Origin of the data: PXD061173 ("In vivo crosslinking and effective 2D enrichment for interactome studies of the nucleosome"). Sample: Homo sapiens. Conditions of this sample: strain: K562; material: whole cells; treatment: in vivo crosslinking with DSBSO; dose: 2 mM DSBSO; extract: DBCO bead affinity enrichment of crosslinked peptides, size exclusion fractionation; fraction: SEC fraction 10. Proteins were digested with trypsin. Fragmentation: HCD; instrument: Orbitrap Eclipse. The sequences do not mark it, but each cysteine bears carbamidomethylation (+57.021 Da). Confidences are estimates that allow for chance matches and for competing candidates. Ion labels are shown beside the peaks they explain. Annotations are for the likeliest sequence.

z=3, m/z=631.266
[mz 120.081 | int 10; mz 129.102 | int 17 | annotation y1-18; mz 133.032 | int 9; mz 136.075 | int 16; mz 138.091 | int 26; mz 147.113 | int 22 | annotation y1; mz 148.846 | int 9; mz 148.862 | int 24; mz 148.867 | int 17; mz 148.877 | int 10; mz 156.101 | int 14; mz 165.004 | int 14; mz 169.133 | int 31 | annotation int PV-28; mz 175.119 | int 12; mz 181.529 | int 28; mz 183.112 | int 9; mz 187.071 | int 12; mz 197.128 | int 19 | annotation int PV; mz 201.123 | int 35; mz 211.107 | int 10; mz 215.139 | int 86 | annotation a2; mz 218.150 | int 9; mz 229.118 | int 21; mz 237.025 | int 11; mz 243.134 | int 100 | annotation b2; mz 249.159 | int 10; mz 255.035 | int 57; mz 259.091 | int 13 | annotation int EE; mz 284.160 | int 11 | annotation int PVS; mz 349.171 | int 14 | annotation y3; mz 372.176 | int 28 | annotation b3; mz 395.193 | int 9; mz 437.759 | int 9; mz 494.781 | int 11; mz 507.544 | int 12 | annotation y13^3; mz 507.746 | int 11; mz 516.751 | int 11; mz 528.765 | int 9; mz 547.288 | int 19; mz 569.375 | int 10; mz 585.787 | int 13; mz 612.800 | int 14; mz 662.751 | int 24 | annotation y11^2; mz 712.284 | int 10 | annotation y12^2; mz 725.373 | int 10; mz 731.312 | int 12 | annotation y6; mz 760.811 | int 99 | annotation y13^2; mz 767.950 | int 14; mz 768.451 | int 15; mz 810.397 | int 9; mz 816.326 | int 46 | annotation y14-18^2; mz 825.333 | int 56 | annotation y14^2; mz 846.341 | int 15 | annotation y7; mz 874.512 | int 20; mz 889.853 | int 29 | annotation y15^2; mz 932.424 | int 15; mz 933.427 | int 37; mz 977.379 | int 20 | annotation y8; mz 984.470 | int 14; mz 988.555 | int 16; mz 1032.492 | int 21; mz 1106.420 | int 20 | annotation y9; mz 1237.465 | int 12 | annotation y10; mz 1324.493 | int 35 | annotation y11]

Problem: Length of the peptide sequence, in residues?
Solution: It contains 16 residues.

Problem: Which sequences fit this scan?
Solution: IEEPVSMEMDNHMSDK
Probability: 0.99